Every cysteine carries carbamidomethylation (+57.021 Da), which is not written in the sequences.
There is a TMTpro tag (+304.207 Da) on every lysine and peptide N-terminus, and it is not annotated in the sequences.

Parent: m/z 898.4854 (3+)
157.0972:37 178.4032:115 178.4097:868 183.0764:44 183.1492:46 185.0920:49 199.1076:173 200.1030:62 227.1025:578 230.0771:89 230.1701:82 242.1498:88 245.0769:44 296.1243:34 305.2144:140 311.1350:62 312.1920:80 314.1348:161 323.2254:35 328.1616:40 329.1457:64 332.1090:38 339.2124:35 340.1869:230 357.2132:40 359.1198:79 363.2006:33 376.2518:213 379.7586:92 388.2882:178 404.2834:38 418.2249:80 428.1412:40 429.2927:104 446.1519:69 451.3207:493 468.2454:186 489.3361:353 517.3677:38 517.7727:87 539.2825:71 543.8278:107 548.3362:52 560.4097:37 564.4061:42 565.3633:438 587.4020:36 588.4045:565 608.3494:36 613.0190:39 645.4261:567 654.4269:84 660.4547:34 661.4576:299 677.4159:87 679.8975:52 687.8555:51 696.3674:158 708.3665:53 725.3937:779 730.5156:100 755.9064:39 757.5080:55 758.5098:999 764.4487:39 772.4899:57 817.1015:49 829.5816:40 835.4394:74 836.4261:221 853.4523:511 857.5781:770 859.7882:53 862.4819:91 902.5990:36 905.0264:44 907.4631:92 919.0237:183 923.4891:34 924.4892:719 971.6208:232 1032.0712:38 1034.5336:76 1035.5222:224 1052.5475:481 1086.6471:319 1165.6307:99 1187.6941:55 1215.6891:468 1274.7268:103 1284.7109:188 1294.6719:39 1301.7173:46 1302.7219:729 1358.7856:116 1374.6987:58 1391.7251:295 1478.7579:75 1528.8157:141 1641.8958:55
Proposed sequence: ALVGLVNDESPEIQAQCNK [firm, 99%]
Intensity explained: 77% | Backbone bonds with an ion: 18 of 18 | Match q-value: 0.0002 | Protein: TELO2-interacting protein 1 homolog (TTI1, O43156) | Protein positions: 335-353 | Species: Homo sapiens | Observed mass: 2692.434 Da
Ion assignments:
- 451.3207: y1
- 565.3633: y2
- 725.3937: y3
- 363.2006: y3²⁺
- 853.4523: y4
- 924.4892: y5
- 1052.5475: y6
- 1165.6307: y7
- 1294.6719: y8
- 1391.7251: y9
- 696.3674: y9²⁺
- 1478.7579: y10
- 376.2518: b1
- 489.3361: b2
- 588.4045: b3
- 645.4261: b4
- 758.5098: b5
- 857.5781: b6
- 971.6208: b7
- 1086.6471: b8
- 1215.6891: b9
- 1302.7219: b10
- 1528.8157: b12
- 1641.8958: b13
- 548.3362: y2-NH3
- 708.3665: y3-NH3
- 835.4394: y4-H2O
- 836.4261: y4-NH3
- 907.4631: y5-NH3
- 1035.5222: y6-NH3
- 1374.6987: y9-NH3
- 687.8555: y9-NH3²⁺
- 1284.7109: b10-H2O
- 560.4097: a3
- 730.5156: a5
- 829.5816: a6
- 1187.6941: a9
- 1274.7268: a10
- 157.0972: internal VG
- 185.0920: internal SP
- 199.1076: internal PE-CO
- 200.1030: internal QA
- 227.1025: internal PE
- 230.0771: internal ND
- 242.1498: internal IQ
- 245.0769: internal DE
- 296.1243: internal ESP-H2O
- 314.1348: internal ESP
- 328.1616: internal QAQ
- 329.1457: internal VND
- 332.1090: internal DES
- 340.1869: internal PEI
- 359.1198: internal NDE
- 446.1519: internal NDES
- 468.2454: internal PEIQ
- 539.2825: internal PEIQA
- 305.2144: tag ion

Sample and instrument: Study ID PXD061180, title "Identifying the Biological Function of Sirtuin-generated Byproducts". Derived from Homo sapiens. Sample details: strain: HCT116; material: cell lysate; extract: soluble fraction after 48-58 °C heat gradient; multiplexed treatments: water control, O-acetyl-ADP-ribose, ADP-ribose, nicotinamide, NAD, AMP (1 mM each). Cleaved with trypsin. Data were collected with HCD fragmentation on Orbitrap Fusion Lumos.